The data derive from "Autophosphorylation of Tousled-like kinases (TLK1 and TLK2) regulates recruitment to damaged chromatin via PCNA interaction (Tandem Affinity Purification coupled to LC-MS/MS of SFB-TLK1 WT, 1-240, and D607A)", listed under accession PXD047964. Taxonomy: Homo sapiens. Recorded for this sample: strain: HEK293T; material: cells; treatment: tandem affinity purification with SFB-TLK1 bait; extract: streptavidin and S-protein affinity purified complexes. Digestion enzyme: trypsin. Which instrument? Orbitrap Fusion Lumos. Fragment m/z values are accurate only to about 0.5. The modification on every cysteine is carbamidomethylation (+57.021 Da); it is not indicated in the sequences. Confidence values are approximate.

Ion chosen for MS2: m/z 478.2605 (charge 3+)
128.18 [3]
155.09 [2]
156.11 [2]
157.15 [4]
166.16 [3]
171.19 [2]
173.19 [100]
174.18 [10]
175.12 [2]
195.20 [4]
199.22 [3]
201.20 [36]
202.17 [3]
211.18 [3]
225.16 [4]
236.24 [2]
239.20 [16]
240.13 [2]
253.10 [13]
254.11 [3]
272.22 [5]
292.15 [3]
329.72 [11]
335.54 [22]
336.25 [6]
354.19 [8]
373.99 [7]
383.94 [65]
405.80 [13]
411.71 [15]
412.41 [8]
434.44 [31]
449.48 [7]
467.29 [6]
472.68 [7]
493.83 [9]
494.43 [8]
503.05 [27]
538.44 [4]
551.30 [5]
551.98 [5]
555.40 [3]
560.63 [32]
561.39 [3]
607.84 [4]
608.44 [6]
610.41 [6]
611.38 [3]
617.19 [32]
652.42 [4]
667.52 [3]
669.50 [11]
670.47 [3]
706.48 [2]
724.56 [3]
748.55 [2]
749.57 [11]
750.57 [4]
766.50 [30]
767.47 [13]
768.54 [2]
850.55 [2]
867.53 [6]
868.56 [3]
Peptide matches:
  SLLN(deam)HTPPSGRPR	95%
Modified residues: deamidation on N4 | Formula: C61H101N21O19 | Error: +1.0 ppm | Intensity explained: 66% | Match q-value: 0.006 | Protein match: Serine/threonine-protein kinase tousled-like 1 (TLK1, Q9UKI8) | Protein positions: 33-45 | Taxon: Homo sapiens
What each peak is: 173.19 a(2); 383.94 y(7)(2+); 201.20 b(2); 560.63 y(10)(2+); 617.19 y(11)(2+); 434.44 y(8)(2+); 766.50 y(7); 503.05 y(9)(2+); 335.54 y(6)(2+); 411.71 y(11)(3+); 767.47 y(7) M+1; 669.50 y(6); 493.83 y(9)-H2O(2+); 867.53 y(8); 272.22 y(2); 157.15 y(1)-H2O; 670.47 y(6) M+1; 555.40 y(5)-NH3; 868.56 y(8) M+1; 667.52 b(6)